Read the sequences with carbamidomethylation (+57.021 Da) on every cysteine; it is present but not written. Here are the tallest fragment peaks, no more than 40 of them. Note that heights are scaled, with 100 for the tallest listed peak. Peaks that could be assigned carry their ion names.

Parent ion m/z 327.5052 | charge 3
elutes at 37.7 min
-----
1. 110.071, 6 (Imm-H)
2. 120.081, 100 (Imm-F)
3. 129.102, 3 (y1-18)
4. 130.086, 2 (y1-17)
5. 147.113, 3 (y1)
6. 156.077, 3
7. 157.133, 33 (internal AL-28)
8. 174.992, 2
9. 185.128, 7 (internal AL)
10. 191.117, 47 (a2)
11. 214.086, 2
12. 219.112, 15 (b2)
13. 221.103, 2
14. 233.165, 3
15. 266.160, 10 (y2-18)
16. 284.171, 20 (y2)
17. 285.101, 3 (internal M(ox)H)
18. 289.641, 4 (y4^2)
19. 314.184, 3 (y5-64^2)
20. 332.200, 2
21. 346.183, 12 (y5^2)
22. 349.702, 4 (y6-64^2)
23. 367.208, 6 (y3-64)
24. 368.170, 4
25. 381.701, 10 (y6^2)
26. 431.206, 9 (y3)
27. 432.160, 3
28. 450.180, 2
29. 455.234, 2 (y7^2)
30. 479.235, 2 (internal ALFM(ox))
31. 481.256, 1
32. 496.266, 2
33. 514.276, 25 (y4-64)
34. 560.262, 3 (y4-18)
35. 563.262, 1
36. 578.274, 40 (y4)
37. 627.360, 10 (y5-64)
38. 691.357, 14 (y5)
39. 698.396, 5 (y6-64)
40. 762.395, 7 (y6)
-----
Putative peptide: AFALFM(ox)HK
Certainty: very high, 99%
PTMs: oxidation on M6; Chemical formula: C47H69N11O10S; Precursor error: -1.2 ppm; Protein match: Uridine phosphorylase 2 (UPP2, O95045); Location: 73-80; Taxon: Homo sapiens; Order taken from the database: none

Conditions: Species sampled: Homo sapiens. The digesting enzyme was trypsin. Fragmentation mode: HCD.